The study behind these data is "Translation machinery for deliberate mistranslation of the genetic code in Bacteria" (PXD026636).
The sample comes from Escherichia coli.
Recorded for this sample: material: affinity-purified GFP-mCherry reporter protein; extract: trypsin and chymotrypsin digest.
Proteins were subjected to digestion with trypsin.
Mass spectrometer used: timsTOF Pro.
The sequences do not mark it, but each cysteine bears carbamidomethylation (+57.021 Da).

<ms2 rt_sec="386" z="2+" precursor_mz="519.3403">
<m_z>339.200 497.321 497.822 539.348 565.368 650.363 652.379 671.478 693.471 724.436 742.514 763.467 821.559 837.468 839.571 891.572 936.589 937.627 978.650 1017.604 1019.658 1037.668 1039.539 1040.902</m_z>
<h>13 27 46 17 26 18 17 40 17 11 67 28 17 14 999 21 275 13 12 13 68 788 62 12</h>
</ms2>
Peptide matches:
- TPPAAVLLKK 99%
Modifications: none
Explained intensity: 75%
Cleavages seen: 4 of 9
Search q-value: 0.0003
Species: Escherichia coli
Measured neutral mass: 1036.666 Da
Peaks accounted for: y6 (671.478) | y7 (742.514) | y8 (839.571) | b8 (763.467) | prec (1037.668) | internal PAAV (339.200) | internal PAAVLL (565.368)